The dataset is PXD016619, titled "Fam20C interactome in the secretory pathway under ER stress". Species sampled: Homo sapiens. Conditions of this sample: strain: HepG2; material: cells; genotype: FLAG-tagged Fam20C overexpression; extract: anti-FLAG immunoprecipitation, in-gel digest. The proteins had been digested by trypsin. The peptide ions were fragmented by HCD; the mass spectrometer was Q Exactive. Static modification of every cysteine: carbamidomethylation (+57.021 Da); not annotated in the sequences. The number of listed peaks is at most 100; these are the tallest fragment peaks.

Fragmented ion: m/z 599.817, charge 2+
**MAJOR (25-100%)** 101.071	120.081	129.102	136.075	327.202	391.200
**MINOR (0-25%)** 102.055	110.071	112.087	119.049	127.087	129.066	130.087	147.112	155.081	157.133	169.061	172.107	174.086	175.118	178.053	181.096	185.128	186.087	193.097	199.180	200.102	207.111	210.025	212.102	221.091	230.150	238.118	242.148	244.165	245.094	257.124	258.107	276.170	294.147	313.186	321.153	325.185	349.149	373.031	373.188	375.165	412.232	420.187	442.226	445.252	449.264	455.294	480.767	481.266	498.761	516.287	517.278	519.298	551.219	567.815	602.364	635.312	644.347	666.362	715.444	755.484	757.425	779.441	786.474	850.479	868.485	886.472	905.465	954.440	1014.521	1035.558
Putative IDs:
1. YGQALFKPM[Oxidation]K - firm
Monoisotopic mass: 1197.6216 Da
Explained intensity: 72%
Backbone bonds with an ion: 9 of 9
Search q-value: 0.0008
Source protein: Extracellular serine/threonine protein kinase FAM20C (FAM20C, Q8IXL6)
Taxon: Homo sapiens
Measured neutral mass: 1197.619 Da
Cleavage: one end was not made by the enzyme
Peak assignments: [(147.112, "y1"), (294.147, "y2"), (391.200, "y3"), (519.298, "y4"), (666.362, "y5"), (779.441, "y6"), (850.479, "y7"), (1035.558, "y9"), (221.091, "b2"), (349.149, "b3"), (420.187, "b4"), (129.102, "y1-H2O"), (130.087, "y1-NH3"), (230.150, "y2-CH4SO"), (327.202, "y3-CH4SO"), (373.188, "y3-H2O"), (455.294, "y4-CH4SO"), (602.364, "y5-CH4SO"), (715.444, "y6-CH4SO"), (481.266, "y8-NH3++"), (193.097, "a2"), (321.153, "a3"), (567.815, "prec-CH4SO++"), (157.133, "internal AL-CO"), (172.107, "internal QA-CO"), (185.128, "internal AL"), (186.087, "internal GQ"), (200.102, "internal QA"), (245.094, "internal PM[Oxidation]"), (257.124, "internal GQA"), (276.170, "internal FK"), (313.186, "internal QAL"), (101.071, "immonium Q"), (120.081, "immonium F"), (136.075, "immonium Y")]